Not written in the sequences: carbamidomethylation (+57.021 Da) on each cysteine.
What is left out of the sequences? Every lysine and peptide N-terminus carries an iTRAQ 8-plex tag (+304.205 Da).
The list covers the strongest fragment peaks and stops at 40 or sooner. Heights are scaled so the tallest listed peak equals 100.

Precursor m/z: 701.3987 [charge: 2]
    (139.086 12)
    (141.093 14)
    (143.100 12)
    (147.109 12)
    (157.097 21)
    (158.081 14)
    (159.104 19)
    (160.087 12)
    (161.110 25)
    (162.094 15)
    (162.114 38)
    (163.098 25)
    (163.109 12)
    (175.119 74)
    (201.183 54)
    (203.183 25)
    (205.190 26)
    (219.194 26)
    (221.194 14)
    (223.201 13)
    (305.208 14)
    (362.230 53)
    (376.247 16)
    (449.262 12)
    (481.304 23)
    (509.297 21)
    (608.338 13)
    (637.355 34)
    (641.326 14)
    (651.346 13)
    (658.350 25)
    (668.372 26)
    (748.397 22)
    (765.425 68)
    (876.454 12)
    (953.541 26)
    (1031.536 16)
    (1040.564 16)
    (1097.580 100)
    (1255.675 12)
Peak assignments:
ion	m/z
y1	175.12
b1	362.23
a2	481.30
b2	509.30
b3	637.36
y6-17	651.35
y6	668.37
y7-17	748.40
y7	765.43
y8-17	876.45
y9	1040.56
Top hit: GFQPPPAVER
Match confidence: 90%
Calculated mass: 1400.7719 Da
Precursor mass error: +7.8 ppm
Bonds covered: 5 of 9
Source protein: GYF domain-containing protein (PTTT1_LOCUS45594, A0A8J9SV53)
Species: Phaeodactylum tricornutum

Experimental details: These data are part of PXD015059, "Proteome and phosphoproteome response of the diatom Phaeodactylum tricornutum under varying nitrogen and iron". The sample is from Phaeodactylum tricornutum. Sample details: material: cells. The protease here was trypsin. Spectra were acquired on LTQ Orbitrap Velos.